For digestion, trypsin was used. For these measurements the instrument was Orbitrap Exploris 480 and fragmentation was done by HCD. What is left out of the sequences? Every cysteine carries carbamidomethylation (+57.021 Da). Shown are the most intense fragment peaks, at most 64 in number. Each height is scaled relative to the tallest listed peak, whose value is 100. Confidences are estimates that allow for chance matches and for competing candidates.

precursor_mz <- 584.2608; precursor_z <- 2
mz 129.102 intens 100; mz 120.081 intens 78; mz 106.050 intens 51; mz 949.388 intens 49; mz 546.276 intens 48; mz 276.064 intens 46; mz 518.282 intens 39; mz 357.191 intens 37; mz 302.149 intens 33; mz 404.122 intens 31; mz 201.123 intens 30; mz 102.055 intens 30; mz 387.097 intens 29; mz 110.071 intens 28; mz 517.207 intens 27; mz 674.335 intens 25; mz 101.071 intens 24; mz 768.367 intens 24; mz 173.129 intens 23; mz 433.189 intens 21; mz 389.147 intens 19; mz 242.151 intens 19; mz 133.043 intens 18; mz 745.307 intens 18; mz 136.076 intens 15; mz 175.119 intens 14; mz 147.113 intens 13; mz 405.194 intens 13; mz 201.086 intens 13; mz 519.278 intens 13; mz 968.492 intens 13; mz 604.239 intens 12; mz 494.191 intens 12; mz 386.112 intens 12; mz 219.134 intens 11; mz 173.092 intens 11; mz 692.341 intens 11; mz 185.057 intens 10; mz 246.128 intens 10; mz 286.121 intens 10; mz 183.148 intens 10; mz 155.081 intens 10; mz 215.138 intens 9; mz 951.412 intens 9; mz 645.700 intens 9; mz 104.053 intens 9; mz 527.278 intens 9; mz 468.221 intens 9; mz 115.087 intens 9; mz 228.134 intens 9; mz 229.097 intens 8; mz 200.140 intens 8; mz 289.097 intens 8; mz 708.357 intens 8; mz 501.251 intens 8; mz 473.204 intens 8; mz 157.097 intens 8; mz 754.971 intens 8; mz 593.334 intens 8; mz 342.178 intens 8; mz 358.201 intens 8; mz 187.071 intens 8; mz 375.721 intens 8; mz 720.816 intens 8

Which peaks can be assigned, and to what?
106.050 y1
219.134 y2
494.191 y4
302.149 b3
433.189 b4
546.276 b5
674.335 b6
949.388 b8
201.123 y2-H2O
604.239 y5-H2O
405.194 a4
518.282 a5
286.121 internal-GPM
389.147 internal-CDL
404.122 internal-QCD
517.207 internal-IQCD
101.071 Q immonium
104.053 M immonium
120.081 F immonium
133.043 C(cam) immonium

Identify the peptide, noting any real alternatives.
FGPMIQCDLS
Estimated confidence: very high, 99%